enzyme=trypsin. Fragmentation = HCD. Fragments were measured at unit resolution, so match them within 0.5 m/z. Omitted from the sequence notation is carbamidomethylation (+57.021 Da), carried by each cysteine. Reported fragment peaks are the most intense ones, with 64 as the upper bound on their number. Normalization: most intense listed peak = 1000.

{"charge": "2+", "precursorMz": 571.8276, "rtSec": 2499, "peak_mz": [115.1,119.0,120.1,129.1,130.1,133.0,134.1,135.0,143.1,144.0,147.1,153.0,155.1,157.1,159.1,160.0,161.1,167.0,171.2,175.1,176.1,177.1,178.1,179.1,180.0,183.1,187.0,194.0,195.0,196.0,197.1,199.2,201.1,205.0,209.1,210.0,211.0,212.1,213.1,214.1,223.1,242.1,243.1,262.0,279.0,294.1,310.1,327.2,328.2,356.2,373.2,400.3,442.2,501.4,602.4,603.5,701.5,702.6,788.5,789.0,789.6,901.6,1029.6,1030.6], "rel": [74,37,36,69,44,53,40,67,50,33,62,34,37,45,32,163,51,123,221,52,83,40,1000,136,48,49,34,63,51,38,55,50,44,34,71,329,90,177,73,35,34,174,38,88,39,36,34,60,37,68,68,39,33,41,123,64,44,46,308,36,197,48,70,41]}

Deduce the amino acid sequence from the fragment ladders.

The precursor, m/z 571.8276 with charge state 2+, has neutral mass 1141.641 Da.

y series (read from the C-terminus; start 19.018, water plus a proton):
y1 175.1: +156.1 = R
y3 373.2: +198.1 = a gap, perhaps P + T, or V + V
y4 501.4: +128.2 = K/Q
y5 602.4: +101.0 = T
y6 701.5: +99.1 = V
y7 788.5: +87.0 = S
y8 901.6: +113.1 = L/I
y(n) 1029.6: +128.0 = a gap, perhaps K/Q, or A + G
Remainder from the last y ion to MH+: 113.0 = L/I

The b-ion series, read from the N-terminus, with a start of 1.007 (one proton):
b2 171.2: +170.2 = a gap, perhaps A + V, or G + L/I
b3 242.1: +70.9 = A

Across the two ladders, b 171.2 to the complement of y 1029.6: 57.1 = G

Sequence with mass gaps: LGALSVT(K/Q)<gap 198.1>R. Any L could be I.

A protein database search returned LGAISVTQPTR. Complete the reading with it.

198.1 Da is PT, whose residues add up to 198.100.
The peptide's calculated mass is 1141.646 Da.

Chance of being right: 99%
Peak identities: 788.5 y7, 171.2 b2, 242.1 b3, 602.4 y5, 1029.6 y10, 356.2 y3-NH3, 373.2 y3, 603.5 y5 13C, 327.2 a4, 175.1 y1, 143.1 a2, 901.6 y8, 157.1 y1-H2O, 701.5 y6, 501.4 y4, 1030.6 y10 13C